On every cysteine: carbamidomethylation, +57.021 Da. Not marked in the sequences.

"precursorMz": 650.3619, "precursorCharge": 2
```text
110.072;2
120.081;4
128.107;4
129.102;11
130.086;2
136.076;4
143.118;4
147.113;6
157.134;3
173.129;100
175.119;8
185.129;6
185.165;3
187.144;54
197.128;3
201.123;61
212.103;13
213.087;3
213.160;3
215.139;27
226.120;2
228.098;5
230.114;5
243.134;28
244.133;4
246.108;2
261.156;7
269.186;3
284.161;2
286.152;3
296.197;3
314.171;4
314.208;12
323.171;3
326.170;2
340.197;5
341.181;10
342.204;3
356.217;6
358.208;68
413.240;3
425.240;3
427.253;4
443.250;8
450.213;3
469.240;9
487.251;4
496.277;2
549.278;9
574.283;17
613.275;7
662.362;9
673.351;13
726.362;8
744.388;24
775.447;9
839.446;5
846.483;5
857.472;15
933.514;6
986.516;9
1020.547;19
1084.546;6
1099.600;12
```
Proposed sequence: TVLEIAVSEPNK
Confidence in the match: 0.99
Chemical formula: C57H98N14O20
Calculated monoisotopic mass: 1298.7082 Da
Error: +0.8 ppm
Explained intensity: 71%
Backbone bonds with an ion: 10 of 11
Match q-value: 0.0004
Residues the ladder does not order: T1-V2
Annotated peaks:
mz,ion
129.102,y1-H2O
130.086,y1-NH3
147.113,y1
157.134,IA-CO internal
173.129,a2
185.129,IA internal
185.165,VL-CO internal
201.123,b2
212.103,PN internal
213.160,VL internal
215.139,LE-CO internal
243.134,LE internal
261.156,y2
296.197,b3-H2O
314.171,EIA internal
314.208,b3
340.197,y3-H2O
341.181,y3-NH3
342.204,VLE internal
356.217,LEI internal
358.208,y3
413.240,EIAV internal
425.240,b4-H2O
427.253,LEIA internal
443.250,b4
469.240,y4-H2O
487.251,y4
574.283,y5
673.351,y6
744.388,y7
857.472,y8
986.516,y9
1099.600,y10

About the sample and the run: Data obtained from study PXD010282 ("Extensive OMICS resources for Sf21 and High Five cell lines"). Organisms in this study: Spodoptera frugiperda and Trichoplusia ni. Experimental condition: strain: Sf21; material: cells; extract: tryptic peptides, high pH reversed-phase prefractionated; method: MaxQuant Andromeda peak list, HCD FTMS. Proteolysis was carried out with trypsin. Fragment m/z values are singly charged equivalents where a charge could be assigned, and as recorded otherwise.